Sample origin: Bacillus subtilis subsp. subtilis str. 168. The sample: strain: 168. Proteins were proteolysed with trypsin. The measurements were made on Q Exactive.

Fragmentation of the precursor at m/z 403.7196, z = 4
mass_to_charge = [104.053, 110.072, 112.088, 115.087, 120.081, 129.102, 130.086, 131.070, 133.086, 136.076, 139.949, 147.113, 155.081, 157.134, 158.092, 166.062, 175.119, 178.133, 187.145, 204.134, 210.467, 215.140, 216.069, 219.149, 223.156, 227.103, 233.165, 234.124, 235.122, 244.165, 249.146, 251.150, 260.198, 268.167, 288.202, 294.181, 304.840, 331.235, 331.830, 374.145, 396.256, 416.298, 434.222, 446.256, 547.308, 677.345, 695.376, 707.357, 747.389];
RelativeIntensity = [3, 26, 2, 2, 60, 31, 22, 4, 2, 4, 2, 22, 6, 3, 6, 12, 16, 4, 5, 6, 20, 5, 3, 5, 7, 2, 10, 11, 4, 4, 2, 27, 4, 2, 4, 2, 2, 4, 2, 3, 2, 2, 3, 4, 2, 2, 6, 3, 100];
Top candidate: LHPGLKPEM(+15.99)FDALK
Confidence in the match: 90%
Mods: oxidation on M9; Chemical formula: C74H118N18O20S; Error: +0.2 ppm; Intensity explained: 44%; Backbone bonds with an ion: 5 of 13; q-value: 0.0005; Source protein: L-asparaginase 1 (ansA, P26900); Location: 210-223; Taxon: Bacillus subtilis; Neutral mass: 1610.849 Da; Residues the ladder does not order: L1-H2, P3-F10
Matched peaks: imm(M) at 104.053, imm(H) at 110.072, imm(F) at 120.081, y_1-H2O at 129.102, y_1-NH3 at 130.086, y_1 at 147.113, a_2 at 223.156, b_2 at 251.150, y_2 at 260.198, internal-PGL at 268.167, y_3 at 331.235, y_4 at 446.256